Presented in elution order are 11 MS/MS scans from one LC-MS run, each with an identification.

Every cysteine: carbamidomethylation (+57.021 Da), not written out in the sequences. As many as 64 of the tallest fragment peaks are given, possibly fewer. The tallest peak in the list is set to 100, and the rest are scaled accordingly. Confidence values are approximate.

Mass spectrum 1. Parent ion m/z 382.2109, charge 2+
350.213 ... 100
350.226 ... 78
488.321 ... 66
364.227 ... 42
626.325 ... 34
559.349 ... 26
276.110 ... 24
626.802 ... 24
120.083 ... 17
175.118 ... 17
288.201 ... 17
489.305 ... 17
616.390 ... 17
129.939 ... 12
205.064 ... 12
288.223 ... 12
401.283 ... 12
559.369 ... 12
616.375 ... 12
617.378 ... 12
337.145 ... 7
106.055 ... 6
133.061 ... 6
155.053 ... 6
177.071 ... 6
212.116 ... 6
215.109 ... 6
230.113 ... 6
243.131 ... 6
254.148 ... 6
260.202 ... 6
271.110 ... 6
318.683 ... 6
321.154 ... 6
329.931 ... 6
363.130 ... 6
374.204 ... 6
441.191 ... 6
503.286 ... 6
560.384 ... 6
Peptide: M[Oxidation]GASLLR [very high]
Chemical formula: C31H58N10O10S
Precursor error: +1.9 ppm
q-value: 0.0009
Ion assignments: [(350.213, "parent-CH4SO²⁺"), (488.321, "y4"), (559.349, "y5"), (276.110, "b3"), (175.118, "y1"), (288.201, "y2"), (205.064, "b2"), (401.283, "y3"), (616.375, "y6"), (177.071, "a2"), (363.130, "b4")]

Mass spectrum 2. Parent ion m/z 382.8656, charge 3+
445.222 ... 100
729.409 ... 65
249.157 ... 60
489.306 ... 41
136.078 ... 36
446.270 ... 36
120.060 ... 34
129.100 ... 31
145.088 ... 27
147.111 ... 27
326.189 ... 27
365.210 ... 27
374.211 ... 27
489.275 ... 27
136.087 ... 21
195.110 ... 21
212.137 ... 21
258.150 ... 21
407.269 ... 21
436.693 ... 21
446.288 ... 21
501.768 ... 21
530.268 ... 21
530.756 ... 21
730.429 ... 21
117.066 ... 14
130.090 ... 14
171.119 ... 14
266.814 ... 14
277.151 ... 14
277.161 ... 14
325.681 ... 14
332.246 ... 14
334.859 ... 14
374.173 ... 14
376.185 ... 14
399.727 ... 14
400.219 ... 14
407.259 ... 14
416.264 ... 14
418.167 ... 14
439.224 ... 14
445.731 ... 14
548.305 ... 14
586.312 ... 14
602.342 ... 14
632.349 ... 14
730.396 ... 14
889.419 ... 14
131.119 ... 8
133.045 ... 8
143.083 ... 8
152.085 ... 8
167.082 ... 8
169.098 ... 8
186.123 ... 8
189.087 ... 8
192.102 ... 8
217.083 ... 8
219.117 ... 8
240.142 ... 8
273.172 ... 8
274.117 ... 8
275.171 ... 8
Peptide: SGLCPWNGKK [very high]
Chemical formula: C50H79N15O14S
Precursor error: +8.5 ppm
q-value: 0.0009
Ion assignments: [(445.222, "y7²⁺"), (729.409, "y6"), (446.270, "y4"), (129.100, "y1-H2O"), (147.111, "y1"), (365.210, "y6²⁺"), (258.150, "b3"), (436.693, "y7-NH3²⁺"), (501.768, "y8²⁺"), (530.268, "y9²⁺"), (117.066, "a2"), (130.090, "y1-NH3"), (418.167, "b4"), (445.731, "y7²⁺ isotope"), (632.349, "y5"), (889.419, "y7"), (133.045, "imm. C(cam)"), (240.142, "b3-H2O")]

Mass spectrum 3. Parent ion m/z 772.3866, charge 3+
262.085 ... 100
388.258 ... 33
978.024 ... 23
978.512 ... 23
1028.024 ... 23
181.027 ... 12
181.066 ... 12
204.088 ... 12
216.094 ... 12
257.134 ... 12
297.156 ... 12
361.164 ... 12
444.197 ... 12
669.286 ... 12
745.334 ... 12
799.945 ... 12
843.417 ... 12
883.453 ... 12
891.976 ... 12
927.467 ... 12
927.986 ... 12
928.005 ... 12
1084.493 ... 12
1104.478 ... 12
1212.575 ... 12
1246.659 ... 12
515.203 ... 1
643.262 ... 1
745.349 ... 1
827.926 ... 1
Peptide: NM[Oxidation]VTAQGRDDPNQNTGIVIQK [high]
Chemical formula: C94H159N31O35S
Precursor error: +1.9 ppm
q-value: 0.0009
Ion assignments: [(262.085, "b2"), (388.258, "y3"), (978.024, "y18²⁺"), (978.512, "y18²⁺ isotope"), (297.156, "b3-CH4SO"), (361.164, "b3"), (444.197, "b4-H2O"), (883.453, "y16-NH3²⁺"), (891.976, "y16²⁺"), (927.467, "y17²⁺"), (1104.478, "b10"), (643.262, "b6-H2O"), (827.926, "y15²⁺")]

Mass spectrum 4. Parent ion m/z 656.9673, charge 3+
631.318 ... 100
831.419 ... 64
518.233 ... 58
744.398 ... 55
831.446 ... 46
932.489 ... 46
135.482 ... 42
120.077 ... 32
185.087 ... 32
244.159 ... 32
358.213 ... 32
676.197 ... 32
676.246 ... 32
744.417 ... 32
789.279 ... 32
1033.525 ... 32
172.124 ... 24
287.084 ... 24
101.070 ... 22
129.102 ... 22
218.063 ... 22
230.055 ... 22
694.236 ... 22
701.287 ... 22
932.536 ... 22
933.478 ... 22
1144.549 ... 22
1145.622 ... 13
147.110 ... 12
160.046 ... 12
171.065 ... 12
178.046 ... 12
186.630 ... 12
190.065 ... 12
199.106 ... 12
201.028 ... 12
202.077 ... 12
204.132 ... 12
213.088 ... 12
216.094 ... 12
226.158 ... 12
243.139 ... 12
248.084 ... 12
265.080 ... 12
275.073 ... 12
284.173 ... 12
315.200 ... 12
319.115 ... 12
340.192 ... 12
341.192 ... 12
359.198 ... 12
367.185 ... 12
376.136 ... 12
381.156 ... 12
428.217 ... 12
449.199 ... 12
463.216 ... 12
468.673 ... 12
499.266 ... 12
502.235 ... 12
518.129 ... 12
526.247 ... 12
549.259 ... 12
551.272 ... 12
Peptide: GCCGTGTIETTSLLCNPK [very high]
Chemical formula: C78H133N23O30S3
Precursor error: +2.5 ppm
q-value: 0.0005
Ion assignments: [(631.318, "y5"), (518.233, "y4"), (744.398, "y6"), (831.446, "y7"), (932.489, "y8"), (244.159, "y2"), (358.213, "y3"), (676.197, "b7-H2O"), (789.279, "b8-H2O"), (1033.525, "y9"), (129.102, "y1-H2O"), (218.063, "b2"), (694.236, "b7"), (933.478, "y8 isotope"), (1144.549, "y10-H2O"), (147.110, "y1"), (190.065, "a2"), (216.094, "int(GTG)"), (226.158, "y2-H2O"), (340.192, "y3-H2O"), (341.192, "y3-NH3"), (518.129, "b5-H2O")]

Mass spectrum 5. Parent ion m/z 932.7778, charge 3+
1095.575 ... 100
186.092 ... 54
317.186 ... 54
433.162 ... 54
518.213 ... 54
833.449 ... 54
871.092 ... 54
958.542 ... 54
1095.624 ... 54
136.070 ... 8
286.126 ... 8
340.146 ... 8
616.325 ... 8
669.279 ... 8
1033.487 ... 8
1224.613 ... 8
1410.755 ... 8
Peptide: GQPYGDIGPNQVCSVEHQTLALDAAR [high]
Chemical formula: C118H186N36O41S
Precursor error: -6.5 ppm
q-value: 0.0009
Ion assignments: [(1095.575, "y10"), (186.092, "b2"), (317.186, "y3"), (433.162, "int(PYGD)"), (958.542, "y9"), (616.325, "y6"), (1033.487, "y19²⁺"), (1224.613, "y11"), (1410.755, "y13")]

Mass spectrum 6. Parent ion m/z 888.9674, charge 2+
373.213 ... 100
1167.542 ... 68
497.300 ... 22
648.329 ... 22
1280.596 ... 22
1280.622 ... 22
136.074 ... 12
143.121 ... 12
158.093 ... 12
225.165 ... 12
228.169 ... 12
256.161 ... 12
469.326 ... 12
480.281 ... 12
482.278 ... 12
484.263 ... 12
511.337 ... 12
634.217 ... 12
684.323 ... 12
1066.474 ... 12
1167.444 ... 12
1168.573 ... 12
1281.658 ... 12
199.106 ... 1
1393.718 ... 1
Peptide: GVVQLIYNNQFQPEK [high]
Chemical formula: C81H125N21O24
Precursor error: -0.2 ppm
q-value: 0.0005
Ion assignments: [(373.213, "y3"), (1167.542, "y9"), (497.300, "b5"), (648.329, "y5"), (1280.622, "y10"), (136.074, "imm. Y"), (228.169, "a3"), (256.161, "b3"), (480.281, "b5-NH3"), (1393.718, "y11")]

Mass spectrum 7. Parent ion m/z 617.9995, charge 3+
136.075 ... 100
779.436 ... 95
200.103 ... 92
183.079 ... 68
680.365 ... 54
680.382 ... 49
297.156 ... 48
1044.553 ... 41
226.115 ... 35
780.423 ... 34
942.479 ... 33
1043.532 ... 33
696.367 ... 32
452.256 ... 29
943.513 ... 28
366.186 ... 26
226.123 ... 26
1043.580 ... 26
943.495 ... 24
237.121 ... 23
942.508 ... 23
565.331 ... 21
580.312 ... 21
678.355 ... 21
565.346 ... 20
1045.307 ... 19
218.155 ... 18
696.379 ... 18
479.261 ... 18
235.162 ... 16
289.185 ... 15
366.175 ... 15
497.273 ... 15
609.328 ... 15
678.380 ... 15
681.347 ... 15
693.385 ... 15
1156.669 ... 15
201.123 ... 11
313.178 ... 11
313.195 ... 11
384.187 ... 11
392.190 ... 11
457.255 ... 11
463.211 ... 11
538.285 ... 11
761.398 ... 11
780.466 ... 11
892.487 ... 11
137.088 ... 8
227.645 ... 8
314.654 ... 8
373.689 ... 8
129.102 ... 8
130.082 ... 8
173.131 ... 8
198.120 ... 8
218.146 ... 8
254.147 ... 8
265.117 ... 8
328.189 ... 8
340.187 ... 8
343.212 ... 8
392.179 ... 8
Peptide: AQLPQASITYVDLYAAK [very high]
Chemical formula: C85H134N20O26
Precursor error: -0.6 ppm
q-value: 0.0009
Ion assignments: [(136.075, "imm. Y"), (779.436, "y7"), (200.103, "b2"), (183.079, "b2-NH3"), (680.365, "y6"), (297.156, "int(PQA)"), (1044.553, "y9 isotope"), (226.115, "int(PQ)"), (942.479, "y8"), (1043.532, "y9"), (696.367, "b7"), (452.256, "y4"), (943.495, "y8 isotope"), (237.121, "int(TY-CO)"), (565.331, "y5"), (678.355, "b7-H2O"), (289.185, "y3"), (497.273, "int(PQASI)"), (609.328, "b6"), (1156.669, "y10"), (201.123, "y2-NH3"), (313.195, "b3"), (384.187, "int(PQAS)"), (463.211, "int(DLYA)"), (538.285, "b5"), (761.398, "y7-H2O"), (892.487, "b9-H2O"), (129.102, "y1-H2O"), (130.082, "y1-NH3"), (198.120, "int(PQ-CO)"), (218.146, "y2"), (265.117, "int(TY)"), (328.189, "int(VDL)"), (392.179, "int(DLY)")]

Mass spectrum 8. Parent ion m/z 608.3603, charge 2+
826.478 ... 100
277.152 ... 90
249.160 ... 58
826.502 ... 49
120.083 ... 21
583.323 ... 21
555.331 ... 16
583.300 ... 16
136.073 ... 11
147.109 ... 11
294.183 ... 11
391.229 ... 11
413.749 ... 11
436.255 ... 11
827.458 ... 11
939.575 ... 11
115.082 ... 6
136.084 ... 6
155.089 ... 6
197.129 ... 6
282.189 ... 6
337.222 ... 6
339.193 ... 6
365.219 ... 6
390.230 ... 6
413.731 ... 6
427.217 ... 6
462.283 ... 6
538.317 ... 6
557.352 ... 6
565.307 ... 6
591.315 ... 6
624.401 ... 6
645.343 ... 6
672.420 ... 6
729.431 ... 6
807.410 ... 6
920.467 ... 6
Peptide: IYIPGPLAFPK [very high]
Chemical formula: C62H94N12O13
Precursor error: -0.2 ppm
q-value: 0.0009
Ion assignments: [(826.478, "y8"), (277.152, "b2"), (249.160, "a2"), (120.083, "imm. F"), (583.323, "int(PGPLAF)"), (136.073, "imm. Y"), (147.109, "y1"), (391.229, "y3"), (413.749, "y8²⁺"), (436.255, "int(PGPLA)"), (939.575, "y9"), (365.219, "y7²⁺"), (390.230, "b3"), (462.283, "y4"), (672.420, "y6"), (729.431, "y7")]

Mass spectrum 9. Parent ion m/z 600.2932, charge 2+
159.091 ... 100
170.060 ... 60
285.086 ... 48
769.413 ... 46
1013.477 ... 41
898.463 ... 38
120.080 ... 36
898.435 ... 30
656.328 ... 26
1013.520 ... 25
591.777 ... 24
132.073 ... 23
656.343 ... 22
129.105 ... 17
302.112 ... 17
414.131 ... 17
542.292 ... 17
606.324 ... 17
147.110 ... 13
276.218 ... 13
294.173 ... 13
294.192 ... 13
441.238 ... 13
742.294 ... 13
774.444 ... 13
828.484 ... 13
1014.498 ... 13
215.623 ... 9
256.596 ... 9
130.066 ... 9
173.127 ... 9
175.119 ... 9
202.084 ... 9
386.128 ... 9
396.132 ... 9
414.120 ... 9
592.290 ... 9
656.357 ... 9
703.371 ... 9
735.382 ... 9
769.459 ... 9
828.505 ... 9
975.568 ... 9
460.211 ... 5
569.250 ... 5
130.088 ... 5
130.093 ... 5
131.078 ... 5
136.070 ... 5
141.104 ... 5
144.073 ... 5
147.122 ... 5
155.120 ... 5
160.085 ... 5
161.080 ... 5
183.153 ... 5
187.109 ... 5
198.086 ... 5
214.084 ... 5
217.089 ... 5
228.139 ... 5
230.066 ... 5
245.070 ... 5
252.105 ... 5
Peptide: WDELNTFFK [very high]
Chemical formula: C58H78N12O16
Precursor error: +5.0 ppm
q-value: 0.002
Ion assignments: [(159.091, "imm. W"), (769.413, "y6"), (1013.477, "y8"), (898.463, "y7"), (120.080, "imm. F"), (591.777, "parent-NH3²⁺"), (656.343, "y5"), (302.112, "b2"), (542.292, "y4"), (147.110, "y1"), (294.173, "y2"), (441.238, "y3"), (742.294, "b6-NH3"), (1014.498, "y8 isotope"), (130.088, "y1-NH3"), (245.070, "int(DE)")]

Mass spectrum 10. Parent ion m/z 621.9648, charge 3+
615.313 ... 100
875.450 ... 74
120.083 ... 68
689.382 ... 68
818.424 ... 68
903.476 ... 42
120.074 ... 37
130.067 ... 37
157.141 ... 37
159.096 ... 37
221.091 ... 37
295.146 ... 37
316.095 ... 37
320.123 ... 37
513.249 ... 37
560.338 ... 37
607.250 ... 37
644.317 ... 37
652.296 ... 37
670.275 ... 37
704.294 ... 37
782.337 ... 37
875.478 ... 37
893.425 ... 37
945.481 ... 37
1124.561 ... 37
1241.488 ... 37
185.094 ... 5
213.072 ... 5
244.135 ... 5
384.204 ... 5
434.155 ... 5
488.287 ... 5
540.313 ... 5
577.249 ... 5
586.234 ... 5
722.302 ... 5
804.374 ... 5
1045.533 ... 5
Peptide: DGFWEPSGLGEESGLGVK [high]
Chemical formula: C83H122N20O29
Precursor error: +2.1 ppm
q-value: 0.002
Ion assignments: [(875.450, "y9"), (120.083, "imm. F"), (689.382, "y7"), (818.424, "y8"), (320.123, "b3"), (560.338, "y6")]

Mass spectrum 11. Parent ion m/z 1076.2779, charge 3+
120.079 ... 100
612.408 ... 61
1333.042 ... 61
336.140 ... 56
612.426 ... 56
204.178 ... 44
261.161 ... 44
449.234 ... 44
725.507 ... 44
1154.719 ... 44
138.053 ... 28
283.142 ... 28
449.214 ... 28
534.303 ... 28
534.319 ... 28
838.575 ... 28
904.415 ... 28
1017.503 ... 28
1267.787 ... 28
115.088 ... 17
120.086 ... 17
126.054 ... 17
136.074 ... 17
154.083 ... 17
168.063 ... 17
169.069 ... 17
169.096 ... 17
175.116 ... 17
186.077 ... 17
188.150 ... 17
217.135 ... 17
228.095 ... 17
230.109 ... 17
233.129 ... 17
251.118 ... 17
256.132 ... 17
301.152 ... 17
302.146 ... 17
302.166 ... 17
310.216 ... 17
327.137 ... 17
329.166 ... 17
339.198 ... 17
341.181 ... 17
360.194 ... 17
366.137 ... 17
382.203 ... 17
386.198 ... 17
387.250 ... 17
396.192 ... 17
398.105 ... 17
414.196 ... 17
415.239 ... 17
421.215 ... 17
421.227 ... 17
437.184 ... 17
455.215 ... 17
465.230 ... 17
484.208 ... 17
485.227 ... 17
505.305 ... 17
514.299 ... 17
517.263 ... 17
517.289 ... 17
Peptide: IFMGLPASSAAAGSGFIPANVLTSQILPVIKR [high]
Chemical formula: C148H244N38O40S
Precursor error: +5.3 ppm
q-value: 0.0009
Ion assignments: [(120.079, "imm. F"), (336.140, "int(FMG)"), (612.426, "y5"), (261.161, "b2"), (725.507, "y6"), (1154.719, "y10"), (283.142, "int(PAN)"), (449.214, "b4"), (838.575, "y7"), (904.415, "b9"), (1267.787, "y11"), (175.116, "y1"), (230.109, "int(SAA)"), (301.152, "int(SAAA)"), (302.146, "int(MGL)"), (302.166, "int(LTS)"), (339.198, "int(GLPA)"), (382.203, "int(PANV)"), (414.196, "int(PASSA)"), (421.227, "a4"), (485.227, "int(PASSAA)")]

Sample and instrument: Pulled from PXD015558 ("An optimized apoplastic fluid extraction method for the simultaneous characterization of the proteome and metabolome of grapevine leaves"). Taxonomy: Vitis vinifera. Sample details: material: leaf apoplastic fluid; extract: apoplastic proteins, methanol/ammonium acetate precipitated, in-gel trypsin digest. The protease used was trypsin. Data were collected on TripleTOF 6600.